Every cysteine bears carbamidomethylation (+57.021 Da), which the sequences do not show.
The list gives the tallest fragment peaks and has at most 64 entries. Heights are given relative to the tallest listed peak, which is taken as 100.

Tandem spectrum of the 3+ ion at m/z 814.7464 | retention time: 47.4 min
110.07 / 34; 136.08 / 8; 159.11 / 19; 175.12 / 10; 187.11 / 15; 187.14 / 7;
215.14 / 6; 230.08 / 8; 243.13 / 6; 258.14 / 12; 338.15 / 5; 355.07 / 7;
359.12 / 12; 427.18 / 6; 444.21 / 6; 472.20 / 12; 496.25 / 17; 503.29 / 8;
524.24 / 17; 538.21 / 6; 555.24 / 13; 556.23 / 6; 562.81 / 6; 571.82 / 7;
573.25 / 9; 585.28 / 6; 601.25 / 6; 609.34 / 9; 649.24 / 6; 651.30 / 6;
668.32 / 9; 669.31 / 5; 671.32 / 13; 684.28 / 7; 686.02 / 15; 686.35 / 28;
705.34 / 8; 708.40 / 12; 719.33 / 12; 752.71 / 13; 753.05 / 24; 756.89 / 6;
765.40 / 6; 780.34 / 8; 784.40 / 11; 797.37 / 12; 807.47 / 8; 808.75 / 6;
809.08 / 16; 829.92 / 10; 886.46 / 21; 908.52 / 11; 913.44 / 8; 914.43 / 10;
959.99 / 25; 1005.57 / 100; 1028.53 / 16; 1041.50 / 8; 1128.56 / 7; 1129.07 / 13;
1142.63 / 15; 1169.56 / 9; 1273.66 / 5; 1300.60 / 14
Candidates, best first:
  SVAEHFLEQQMHPTVVISAYR (99%)
PTMs: none; Molecular formula: C109H168N30O32S; Precursor error: +0.5 ppm; Intensity explained: 72%; Bonds covered: 17 of 20; Measured neutral mass: 2441.217 Da
Ion assignments: 110.07 [imm. H], 136.08 [imm. Y], 159.11 [a2], 175.12 [y1], 187.11 [b2], 215.14 [LE-CO internal], 243.13 [LE internal], 258.14 [b3], 338.15 [AEH internal], 496.25 [y4], 503.29 [y9++], 524.24 [b5], 562.81 [y10-H2O++], 571.82 [y10++], 585.28 [b10++], 609.34 [y5], 671.32 [b6], 708.40 [y6], 719.33 [b12++], 752.71 [y19+++], 753.05 [y19+++ isotope], 756.89 [y13-NH3++], 765.40 [y13++], 784.40 [b7], 807.47 [y7], 809.08 [p-NH3+++], 829.92 [y14++], 886.46 [y15++], 908.52 [y8], 913.44 [b8], 959.99 [y16++], 1005.57 [y9], 1028.53 [y17++], 1041.50 [b9], 1128.56 [y19++], 1129.07 [y19++ isotope], 1142.63 [y10], 1169.56 [b10], 1273.66 [y11], 1300.60 [b11]

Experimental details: This sample is of Homo sapiens origin. Precursor fragmentation: HCD.